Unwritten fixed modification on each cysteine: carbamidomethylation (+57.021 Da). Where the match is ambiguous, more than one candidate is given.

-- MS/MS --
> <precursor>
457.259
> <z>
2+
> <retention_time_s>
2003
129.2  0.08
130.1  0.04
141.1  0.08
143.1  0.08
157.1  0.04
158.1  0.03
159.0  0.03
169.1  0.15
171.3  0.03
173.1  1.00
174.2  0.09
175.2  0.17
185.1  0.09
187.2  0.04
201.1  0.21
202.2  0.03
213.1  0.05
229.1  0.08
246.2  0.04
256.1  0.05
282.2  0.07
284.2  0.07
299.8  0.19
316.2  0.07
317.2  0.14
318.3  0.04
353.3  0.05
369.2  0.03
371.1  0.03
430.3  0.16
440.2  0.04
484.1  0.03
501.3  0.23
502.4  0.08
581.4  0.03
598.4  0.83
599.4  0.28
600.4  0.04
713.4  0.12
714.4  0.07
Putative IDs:
1) SLDPAIAAR - 0.99
Mods: none
Elemental formula: C39H68N12O13
Explained intensity: 75%
Cleavages seen: 7 of 8
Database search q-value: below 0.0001
Precursor neutral mass: 912.503 Da
Order not shown by the fragments: S1-L2
Ion assignments:
m/z 173.1: a2
m/z 598.4: y6
m/z 599.4: y6 iso1
m/z 501.3: y5
m/z 201.1: b2
m/z 299.8: y6 2+
m/z 175.2: y1
m/z 430.3: y4
m/z 317.2: y3
m/z 713.4: y7
m/z 229.1: y2-NH3
m/z 502.4: y5 iso1
m/z 316.2: b3
m/z 714.4: y7 iso1
m/z 157.1: y1-H2O
m/z 246.2: y2
m/z 581.4: y6-NH3

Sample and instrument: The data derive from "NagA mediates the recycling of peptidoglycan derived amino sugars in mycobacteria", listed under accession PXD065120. Species of origin: Mycolicibacterium smegmatis. Protease for the digest: trypsin. The data come from Orbitrap Fusion. The fragment scans are low resolution (about ±0.5 m/z).